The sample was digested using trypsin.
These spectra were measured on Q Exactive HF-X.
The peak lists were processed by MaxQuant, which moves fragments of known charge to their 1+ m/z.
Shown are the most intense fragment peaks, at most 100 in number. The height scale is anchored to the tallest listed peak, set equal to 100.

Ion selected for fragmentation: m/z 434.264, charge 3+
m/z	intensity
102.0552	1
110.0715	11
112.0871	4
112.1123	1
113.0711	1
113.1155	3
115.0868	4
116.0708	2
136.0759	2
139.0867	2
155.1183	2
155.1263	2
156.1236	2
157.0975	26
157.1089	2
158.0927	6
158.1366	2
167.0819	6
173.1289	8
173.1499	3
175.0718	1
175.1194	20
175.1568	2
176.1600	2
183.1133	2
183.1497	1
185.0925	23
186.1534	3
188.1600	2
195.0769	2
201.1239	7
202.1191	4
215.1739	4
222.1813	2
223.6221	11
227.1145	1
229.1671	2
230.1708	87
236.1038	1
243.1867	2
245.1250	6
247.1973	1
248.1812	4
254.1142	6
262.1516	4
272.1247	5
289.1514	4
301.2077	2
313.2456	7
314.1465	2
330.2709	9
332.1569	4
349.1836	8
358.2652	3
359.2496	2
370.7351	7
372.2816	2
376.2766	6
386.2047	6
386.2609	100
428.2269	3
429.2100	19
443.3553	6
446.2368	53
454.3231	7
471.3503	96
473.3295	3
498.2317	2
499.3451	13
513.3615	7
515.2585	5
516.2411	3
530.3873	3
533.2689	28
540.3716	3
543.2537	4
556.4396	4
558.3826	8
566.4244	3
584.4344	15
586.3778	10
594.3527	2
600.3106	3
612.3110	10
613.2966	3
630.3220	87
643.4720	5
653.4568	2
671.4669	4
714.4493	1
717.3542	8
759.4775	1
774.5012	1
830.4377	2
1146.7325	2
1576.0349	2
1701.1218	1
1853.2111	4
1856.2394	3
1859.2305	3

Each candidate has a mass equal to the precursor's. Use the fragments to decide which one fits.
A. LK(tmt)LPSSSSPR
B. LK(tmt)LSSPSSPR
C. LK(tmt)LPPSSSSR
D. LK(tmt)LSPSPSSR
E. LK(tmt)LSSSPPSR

Answer: D
The matched b and y ions number 9 for A, 10 for B, 8 for C, 13 for D and 9 for E.

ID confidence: 0.99
Matched peaks: 112.0871 Imm-R-NH3; 157.0975 int SP-CO; 157.1089 y1-H2O; 158.0927 y1-NH3; 167.0819 int SP-H2O; 173.1289 int LS-CO; 175.0718 int SS; 175.1194 y1; 183.1133 int LS-H2O; 185.0925 int SP; 201.1239 int LS; 223.6221 y4^2+; 230.1708 cleaved tag; 245.1250 y2-NH3; 254.1142 int SPS-H2O; 262.1516 y2; 272.1247 int SPS; 332.1569 y3-NH3; 349.1836 y3; 428.2269 y4-H2O; 429.2100 y4-NH3; 443.3553 a2; 446.2368 y4; 454.3231 b2-NH3; 471.3503 b2; 515.2585 y5-H2O; 516.2411 y5-NH3; 533.2689 y5; 540.3716 int K(tmt)LS-H2O; 556.4396 a3; 558.3826 int K(tmt)LS; 566.4244 b3-H2O; 584.4344 b3; 594.3527 y9^2+; 612.3110 y6-H2O; 613.2966 y6-NH3; 630.3220 y6; 643.4720 a4; 653.4568 b4-H2O; 671.4669 b4; 717.3542 y7; 830.4377 y8